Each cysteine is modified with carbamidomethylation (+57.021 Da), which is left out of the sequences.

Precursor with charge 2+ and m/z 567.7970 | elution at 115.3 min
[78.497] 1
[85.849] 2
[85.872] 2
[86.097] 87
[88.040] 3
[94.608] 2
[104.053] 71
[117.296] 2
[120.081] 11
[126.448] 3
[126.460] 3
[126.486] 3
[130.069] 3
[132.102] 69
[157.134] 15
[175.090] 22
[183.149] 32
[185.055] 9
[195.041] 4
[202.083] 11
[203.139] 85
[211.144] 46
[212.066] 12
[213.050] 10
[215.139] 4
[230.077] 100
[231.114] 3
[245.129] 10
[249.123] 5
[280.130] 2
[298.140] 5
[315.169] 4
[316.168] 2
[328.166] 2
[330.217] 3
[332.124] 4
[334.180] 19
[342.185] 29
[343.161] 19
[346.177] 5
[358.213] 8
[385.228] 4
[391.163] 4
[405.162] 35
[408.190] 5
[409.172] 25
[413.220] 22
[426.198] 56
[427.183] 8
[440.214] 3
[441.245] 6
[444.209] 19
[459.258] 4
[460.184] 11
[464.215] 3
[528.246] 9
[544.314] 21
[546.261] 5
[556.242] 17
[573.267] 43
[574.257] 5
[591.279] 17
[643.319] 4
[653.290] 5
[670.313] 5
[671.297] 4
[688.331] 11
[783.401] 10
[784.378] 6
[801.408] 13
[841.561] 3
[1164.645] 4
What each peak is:
m/z 132.102: y1 +L
m/z 203.139: y2 +A
m/z 334.180: y3 +M
m/z 544.314: y5 +PI
m/z 230.077: b2 +DN
m/z 343.161: b3 +I
m/z 444.209: b4 +T
m/z 591.279: b5 +F
m/z 688.331: b6 +P
m/z 801.408: b7 +I
m/z 316.168: y3-H2O
m/z 212.066: b2-H2O
m/z 213.050: b2-NH3
m/z 426.198: b4-H2O
m/z 427.183: b4-NH3
m/z 573.267: b5-H2O
m/z 670.313: b6-H2O
m/z 671.297: b6-NH3
m/z 783.401: b7-H2O
m/z 88.040: a1
m/z 202.083: a2
m/z 315.169: a3
m/z 183.149: internal-PI-CO
m/z 211.144: internal-PI
m/z 215.139: internal-IT
m/z 231.114: internal-TF-H2O
m/z 245.129: internal-FP
m/z 249.123: internal-TF
m/z 328.166: internal-TFP-H2O
m/z 342.185: internal-PIM
m/z 346.177: internal-TFP
m/z 358.213: internal-FPI
m/z 413.220: internal-PIMA
m/z 459.258: internal-ITFP
m/z 86.097: Imm-L/I
m/z 104.053: Imm-M
m/z 120.081: Imm-F
Best hit: DNITFPIMAL, firm
Theoretical neutral mass: 1133.5791 Da
Precursor error: +0.3 ppm
Share of listed intensity explained: 79%
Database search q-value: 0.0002
Termini: one end was not made by the enzyme
Stretches of unproven order: D1-N2

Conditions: Sample species: Sordaria macrospora. Sample details: strain: R19027 (wild type); genotype: wild type; genome: PRJNA391581; material: mycelium; time: 7 days; medium: BMM liquid medium; method: trypsin digestion, pH 8. Proteins were cut into peptides with trypsin.